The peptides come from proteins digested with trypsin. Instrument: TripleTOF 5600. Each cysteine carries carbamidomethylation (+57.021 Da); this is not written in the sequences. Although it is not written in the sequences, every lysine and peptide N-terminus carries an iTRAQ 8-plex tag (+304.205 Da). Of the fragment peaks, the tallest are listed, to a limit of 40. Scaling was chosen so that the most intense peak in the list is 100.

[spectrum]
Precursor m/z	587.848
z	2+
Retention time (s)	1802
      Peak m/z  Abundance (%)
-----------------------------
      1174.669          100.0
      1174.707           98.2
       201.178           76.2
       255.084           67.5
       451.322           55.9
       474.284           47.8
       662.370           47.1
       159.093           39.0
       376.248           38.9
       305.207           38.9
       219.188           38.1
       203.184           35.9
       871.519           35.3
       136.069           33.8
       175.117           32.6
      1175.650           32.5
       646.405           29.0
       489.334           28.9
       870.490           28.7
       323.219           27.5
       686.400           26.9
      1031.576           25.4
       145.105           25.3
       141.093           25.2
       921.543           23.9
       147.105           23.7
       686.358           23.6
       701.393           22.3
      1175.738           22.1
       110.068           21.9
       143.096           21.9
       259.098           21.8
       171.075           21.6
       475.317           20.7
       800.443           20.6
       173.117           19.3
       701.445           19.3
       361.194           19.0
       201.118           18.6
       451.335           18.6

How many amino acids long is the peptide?
Length: 7 residues.

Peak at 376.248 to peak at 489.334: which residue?
A gap of 113.086 fits leucine or isoleucine (L/I), residue mass 113.084.

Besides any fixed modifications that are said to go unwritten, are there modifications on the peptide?
The answer is no.

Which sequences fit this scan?
AIPDIWR
Estimated confidence: strong, 95%

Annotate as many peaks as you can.
ion	m/z
y1	175.117
y2	361.194
y3	474.284
y5	686.358
b1	376.248
b2	489.334
immonium W	159.093

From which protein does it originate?
AMP-dependent synthetase/ligase domain-containing protein (Ahy_A04g021492, A0A445DKH9), residues 76 to 82; the same sequence is also encoded elsewhere (other genes: 1).

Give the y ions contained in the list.
y1, y2, y3 and y5.

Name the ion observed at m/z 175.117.
Assignment for m/z 175.117: y1, i.e. the last residue (R), charge 1+.